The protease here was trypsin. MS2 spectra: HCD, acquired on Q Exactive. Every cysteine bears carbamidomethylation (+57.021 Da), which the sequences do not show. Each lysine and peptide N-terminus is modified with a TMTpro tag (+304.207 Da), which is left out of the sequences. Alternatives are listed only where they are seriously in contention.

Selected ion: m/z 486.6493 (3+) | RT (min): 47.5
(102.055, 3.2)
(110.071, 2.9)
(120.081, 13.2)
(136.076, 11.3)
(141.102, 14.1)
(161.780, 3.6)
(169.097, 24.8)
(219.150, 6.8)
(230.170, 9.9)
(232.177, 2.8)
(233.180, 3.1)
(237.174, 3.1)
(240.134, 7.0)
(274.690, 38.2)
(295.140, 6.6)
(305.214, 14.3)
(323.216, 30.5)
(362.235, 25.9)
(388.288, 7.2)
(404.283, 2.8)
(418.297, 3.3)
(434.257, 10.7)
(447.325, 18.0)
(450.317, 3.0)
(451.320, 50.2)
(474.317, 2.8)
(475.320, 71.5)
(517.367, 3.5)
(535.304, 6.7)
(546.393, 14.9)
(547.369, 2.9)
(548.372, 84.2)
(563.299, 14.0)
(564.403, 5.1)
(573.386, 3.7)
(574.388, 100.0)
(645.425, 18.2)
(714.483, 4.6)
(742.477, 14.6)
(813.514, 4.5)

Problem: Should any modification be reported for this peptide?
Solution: None.

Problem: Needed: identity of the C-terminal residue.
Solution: Lysine, K.

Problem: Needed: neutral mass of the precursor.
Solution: First m/z − 1.00728, then × 3: 1456.926 Da.

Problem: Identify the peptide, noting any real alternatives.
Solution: GLVPAAPPK
Confidence in the match: 99%
Other candidates: none

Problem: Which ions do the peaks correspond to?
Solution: 574.388 = b3 | 548.372 = y2 | 475.320 = b2 | 451.320 = y1 | 274.690 = y2++ | 323.216 = y3++ | 362.235 = b1 | 169.097 = int PA | 645.425 = y3 | 447.325 = a2 | 546.393 = a3 | 742.477 = b5 | 305.214 = cleaved tag | 141.102 = int PA-CO | 240.134 = int PAA | 714.483 = a5 | 813.514 = b6

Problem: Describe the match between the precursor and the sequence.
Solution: We calculate m/z 486.6494, so the error is -0.1 ppm.

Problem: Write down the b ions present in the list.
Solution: b1, b2, b3, b5 and b6.

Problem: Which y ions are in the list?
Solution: y1, y2 and y3.